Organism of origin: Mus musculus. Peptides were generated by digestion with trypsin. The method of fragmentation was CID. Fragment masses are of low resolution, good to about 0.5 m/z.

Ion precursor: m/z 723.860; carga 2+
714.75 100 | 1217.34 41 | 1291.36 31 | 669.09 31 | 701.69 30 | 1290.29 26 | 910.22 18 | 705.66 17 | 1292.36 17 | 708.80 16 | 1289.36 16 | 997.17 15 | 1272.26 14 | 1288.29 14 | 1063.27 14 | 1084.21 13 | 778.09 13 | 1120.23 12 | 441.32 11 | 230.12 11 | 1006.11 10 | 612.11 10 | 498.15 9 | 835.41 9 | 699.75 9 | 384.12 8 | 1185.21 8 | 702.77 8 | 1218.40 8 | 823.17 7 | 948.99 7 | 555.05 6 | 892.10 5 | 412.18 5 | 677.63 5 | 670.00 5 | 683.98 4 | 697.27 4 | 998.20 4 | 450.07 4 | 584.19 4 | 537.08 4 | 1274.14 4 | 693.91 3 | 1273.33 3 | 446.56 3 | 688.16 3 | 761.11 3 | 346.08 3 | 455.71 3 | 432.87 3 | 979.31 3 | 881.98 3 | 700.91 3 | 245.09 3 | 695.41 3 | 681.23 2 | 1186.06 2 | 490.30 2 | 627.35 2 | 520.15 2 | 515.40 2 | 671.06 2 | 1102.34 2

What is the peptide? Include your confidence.
[+229.1629]-PGGGGGGPGSSSTSR
Estimated confidence: secure, 99%
Competing matches: nothing close

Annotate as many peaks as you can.
346.08 y3-NH3 | 384.12 b2 | 432.87 y4-NH3 | 441.32 b3 | 446.56 y10^2+ | 450.07 y4 | 498.15 b4 | 555.05 b5 | 584.19 a6 | 612.11 b6 | 669.09 b7 | 670.00 b7 iso1 | 681.23 y7 | 714.75 precursor-H2O^2+ | 761.11 y8-NH3 | 778.09 y8 | 823.17 b9 | 835.41 y9 | 910.22 b10 | 979.31 b11-H2O | 997.17 b11 | 998.20 b11 iso1 | 1006.11 y12 | 1063.27 y13 | 1084.21 b12 | 1102.34 y14-H2O | 1120.23 y14 | 1185.21 b13 | 1186.06 b13 iso1 | 1272.26 b14 | 1273.33 b14 iso1